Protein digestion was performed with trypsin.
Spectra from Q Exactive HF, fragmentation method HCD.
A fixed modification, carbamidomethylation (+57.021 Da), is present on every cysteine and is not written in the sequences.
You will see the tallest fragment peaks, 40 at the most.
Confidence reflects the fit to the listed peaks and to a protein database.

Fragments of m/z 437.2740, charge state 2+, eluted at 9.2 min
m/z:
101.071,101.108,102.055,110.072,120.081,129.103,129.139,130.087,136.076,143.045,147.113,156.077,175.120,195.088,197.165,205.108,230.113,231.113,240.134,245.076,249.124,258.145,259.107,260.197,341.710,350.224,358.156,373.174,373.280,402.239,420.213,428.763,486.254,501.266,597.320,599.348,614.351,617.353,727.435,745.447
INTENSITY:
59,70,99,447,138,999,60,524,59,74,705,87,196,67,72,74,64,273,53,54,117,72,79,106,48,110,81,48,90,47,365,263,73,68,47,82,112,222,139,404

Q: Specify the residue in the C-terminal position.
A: Lysine [K].

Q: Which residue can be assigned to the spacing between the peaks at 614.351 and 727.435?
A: The distance between the peaks is 113.084, which fits the residue mass of leucine or isoleucine (L/I), 113.084.

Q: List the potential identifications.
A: KKEDLLK
Estimated probability: 98%

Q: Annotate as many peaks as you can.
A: 129.10 (y1-18), 147.11 (y1), 130.09 (y1-17), 745.45 (y6), 428.76 (parent-17^2), 617.35 (y5), 727.44 (b6), 614.35 (b5), 260.20 (y2), 102.06 (imm. E), 373.28 (y3), 486.25 (int KEDL), 258.15 (int KE), 101.11 (a1), 501.27 (b4), 245.08 (int ED), 240.13 (int KE-18), 373.17 (int KED), 597.32 (b5-17)

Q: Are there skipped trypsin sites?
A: After K1 and K2; 2 in total.

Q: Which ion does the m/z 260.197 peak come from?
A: m/z 260.197 is assigned as y2, that is, the last 2 residues (LK), charge 1+.

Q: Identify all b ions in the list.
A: b4, b5 and b6.

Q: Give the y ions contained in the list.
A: y1, y2, y3, y5 and y6.